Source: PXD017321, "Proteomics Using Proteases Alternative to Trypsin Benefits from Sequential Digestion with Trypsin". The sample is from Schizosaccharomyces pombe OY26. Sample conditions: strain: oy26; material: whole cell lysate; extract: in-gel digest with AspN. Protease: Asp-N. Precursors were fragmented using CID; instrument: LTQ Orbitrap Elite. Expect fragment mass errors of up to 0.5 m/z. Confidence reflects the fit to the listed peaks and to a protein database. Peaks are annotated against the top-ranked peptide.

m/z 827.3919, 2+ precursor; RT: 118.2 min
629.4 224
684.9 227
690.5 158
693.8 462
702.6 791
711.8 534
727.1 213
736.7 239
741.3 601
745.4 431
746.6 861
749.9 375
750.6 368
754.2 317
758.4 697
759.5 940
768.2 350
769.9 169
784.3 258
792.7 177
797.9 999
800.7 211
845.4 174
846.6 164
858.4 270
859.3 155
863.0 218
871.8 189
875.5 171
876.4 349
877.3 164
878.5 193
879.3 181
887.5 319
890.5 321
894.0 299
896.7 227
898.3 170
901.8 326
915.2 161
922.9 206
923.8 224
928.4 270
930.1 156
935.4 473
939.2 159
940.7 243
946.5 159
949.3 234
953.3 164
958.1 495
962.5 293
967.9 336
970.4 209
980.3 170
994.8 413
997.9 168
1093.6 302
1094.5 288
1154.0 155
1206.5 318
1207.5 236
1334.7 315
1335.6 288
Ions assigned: 758.4 is b7, 845.4 is b8 +S, 946.5 is b9 +T, 1093.6 is b10 +F, 1206.5 is b11 +L, 1334.7 is b12 +Q, 690.5 is y6-H2O, 878.5 is y8-H2O, 928.4 is b9-H2O, 1207.5 is b11 M+1, 1335.6 is b12 M+1
What it could be: {"DHDIGGYSTFLQSLT": 0.99}
Explained intensity: 16%; Bond coverage: 6 of 14; Source protein: Dolichyl-diphosphooligosaccharide--protein glycosyltransferase subunit wbp1 (wbp1, O59866); Protein positions: 29-43